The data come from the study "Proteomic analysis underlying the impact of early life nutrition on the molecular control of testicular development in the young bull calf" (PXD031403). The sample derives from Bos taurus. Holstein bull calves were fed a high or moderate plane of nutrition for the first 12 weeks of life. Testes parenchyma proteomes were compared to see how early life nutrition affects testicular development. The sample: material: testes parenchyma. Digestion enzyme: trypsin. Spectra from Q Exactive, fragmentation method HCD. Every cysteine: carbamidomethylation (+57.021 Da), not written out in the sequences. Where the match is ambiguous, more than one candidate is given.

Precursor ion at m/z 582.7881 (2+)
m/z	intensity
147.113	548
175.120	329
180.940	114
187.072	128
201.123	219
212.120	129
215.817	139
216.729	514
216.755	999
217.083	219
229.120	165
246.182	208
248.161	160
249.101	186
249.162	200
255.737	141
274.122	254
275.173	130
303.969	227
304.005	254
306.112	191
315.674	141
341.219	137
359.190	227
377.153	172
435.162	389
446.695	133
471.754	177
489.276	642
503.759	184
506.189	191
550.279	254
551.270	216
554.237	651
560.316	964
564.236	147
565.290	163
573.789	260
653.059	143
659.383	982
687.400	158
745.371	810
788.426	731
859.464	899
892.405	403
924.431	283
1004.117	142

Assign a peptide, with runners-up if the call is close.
{"ASM(ox)AEVAGGLSR": "99%"}

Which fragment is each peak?
y1	175.120
y5	489.276
y6	560.316
y7	659.383
y8	788.426
y9	859.464
y10²⁺	503.759
b3	306.112
b4	377.153
b5	506.189
y10-CH4SO²⁺	471.754
p-H2O²⁺	573.789